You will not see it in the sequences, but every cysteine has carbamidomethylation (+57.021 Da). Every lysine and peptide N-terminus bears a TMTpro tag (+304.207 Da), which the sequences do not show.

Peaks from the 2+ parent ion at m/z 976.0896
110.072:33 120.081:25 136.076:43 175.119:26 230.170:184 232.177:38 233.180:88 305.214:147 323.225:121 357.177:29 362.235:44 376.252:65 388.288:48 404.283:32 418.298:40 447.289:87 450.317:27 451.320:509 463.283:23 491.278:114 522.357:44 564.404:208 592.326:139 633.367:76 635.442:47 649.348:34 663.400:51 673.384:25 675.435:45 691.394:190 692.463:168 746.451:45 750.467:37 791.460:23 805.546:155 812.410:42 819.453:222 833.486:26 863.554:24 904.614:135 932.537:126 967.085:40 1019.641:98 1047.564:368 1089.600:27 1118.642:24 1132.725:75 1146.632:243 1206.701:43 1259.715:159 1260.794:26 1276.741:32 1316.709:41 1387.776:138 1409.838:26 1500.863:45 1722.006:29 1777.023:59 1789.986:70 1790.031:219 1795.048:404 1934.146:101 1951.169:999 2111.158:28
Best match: GETVQLDVLQIK [0.99]
PTMs: only the fixed ones
Precursor mass error: -0.0 ppm
Matched intensity: 66%
Protein's organism: Python bivittatus
Precursor neutral mass: 1950.165 Da
Order not shown by the fragments: none
Assigned peaks:
110.072 33 unknown
120.081 25 unknown
136.076 43 unknown
175.119 26 unknown
230.170 184 unknown
232.177 38 unknown
233.180 88 unknown
305.214 147 whole tag
323.225 121 unknown
357.177 29 internal QLD
362.235 44 b1
376.252 65 unknown
388.288 48 unknown
404.283 32 unknown
418.298 40 unknown
447.289 87 unknown
450.317 27 unknown
451.320 509 y1
463.283 23 a2
491.278 114 b2
522.357 44 unknown
564.404 208 y2
592.326 139 b3
633.367 76 unknown
635.442 47 unknown
649.348 34 unknown
663.400 51 a4
673.384 25 b4-H2O
675.435 45 y3-NH3
691.394 190 b4
692.463 168 y3
746.451 45 unknown
750.467 37 unknown
791.460 23 a5
805.546 155 y4
812.410 42 unknown
819.453 222 b5
833.486 26 unknown
863.554 24 unknown
904.614 135 y5
932.537 126 b6
967.085 40 prec-H2O^2
1019.641 98 y6
1047.564 368 b7
1089.600 27 unknown
1118.642 24 a8
1132.725 75 y7
1146.632 243 b8
1206.701 43 unknown
1259.715 159 b9
1260.794 26 y8
1276.741 32 unknown
1316.709 41 unknown
1387.776 138 b10
1409.838 26 unknown
1500.863 45 b11
1722.006 29 unknown
1777.023 59 unknown
1789.986 70 unknown
1790.031 219 unknown
1795.048 404 unknown
1934.146 101 unknown
1951.169 999 prec
2111.158 28 unknown

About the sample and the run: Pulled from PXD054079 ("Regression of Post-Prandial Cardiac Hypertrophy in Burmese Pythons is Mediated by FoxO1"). The sample comes from Python bivittatus. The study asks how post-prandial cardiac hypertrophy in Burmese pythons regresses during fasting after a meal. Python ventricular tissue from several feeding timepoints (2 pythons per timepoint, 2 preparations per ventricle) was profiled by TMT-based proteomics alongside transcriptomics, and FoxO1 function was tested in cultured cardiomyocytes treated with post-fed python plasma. Sample details: material: heart ventricle tissue; mixed: pooled feeding timepoints (TMT multiplex). Digestion of the proteins employed trypsin. The mass spectrometer was Q Exactive HF-X. The software merged each recognised isotope cluster into one peak at charge 1.